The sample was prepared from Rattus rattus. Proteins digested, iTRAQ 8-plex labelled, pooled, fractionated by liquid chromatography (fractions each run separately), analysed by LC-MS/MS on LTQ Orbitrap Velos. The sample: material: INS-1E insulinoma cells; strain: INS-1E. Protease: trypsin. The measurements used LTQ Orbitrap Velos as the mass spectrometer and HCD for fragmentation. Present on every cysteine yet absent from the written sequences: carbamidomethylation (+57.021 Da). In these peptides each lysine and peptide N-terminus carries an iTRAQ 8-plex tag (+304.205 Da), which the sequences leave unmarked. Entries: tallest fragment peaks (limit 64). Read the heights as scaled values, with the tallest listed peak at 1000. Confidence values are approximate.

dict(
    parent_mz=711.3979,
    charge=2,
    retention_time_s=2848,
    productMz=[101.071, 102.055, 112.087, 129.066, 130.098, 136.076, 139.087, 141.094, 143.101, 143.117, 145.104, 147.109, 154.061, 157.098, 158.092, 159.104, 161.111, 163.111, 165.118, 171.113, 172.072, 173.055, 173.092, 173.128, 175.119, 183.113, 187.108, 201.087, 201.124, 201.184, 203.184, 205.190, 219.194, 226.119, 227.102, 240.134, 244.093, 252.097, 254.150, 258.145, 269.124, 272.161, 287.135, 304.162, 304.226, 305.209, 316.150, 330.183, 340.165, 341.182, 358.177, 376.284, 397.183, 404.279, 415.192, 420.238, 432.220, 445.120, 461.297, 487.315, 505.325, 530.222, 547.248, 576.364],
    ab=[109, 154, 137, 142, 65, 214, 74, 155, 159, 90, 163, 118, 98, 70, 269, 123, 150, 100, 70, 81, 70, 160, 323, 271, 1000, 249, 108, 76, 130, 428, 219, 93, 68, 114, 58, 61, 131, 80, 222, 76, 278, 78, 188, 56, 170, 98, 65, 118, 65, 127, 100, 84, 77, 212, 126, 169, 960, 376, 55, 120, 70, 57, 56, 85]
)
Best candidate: VTAVSIDGAER (prob. 0.99)
Precursor mass error: -1.1 ppm; Share of listed intensity explained: 43%; Cleavages seen: 7 of 10; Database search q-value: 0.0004; Source protein: Torsin-1A-interacting protein 2 (Tor1aip2, Q6P752); Precursor neutral mass: 1420.781 Da; Order not shown by the fragments: V4-I6, G8-A9
Annotated peaks: y1 = 175.119, y2 = 304.162, y4 = 432.220, y5 = 547.248, b1 = 404.279, b2 = 505.325, b3 = 576.364, y1-NH3 = 158.092, y2-NH3 = 287.135, y3-NH3 = 358.177, y4-NH3 = 415.192, y5-NH3 = 530.222, b2-H2O = 487.315, a1 = 376.284, internal AVS-H2O = 240.134, internal DGA = 244.093, internal TAV-H2O = 254.150, internal AVS = 258.145, internal TAV = 272.161, internal SID = 316.150, imm E = 102.055, imm R-NH3 = 112.087, intact tag = 305.209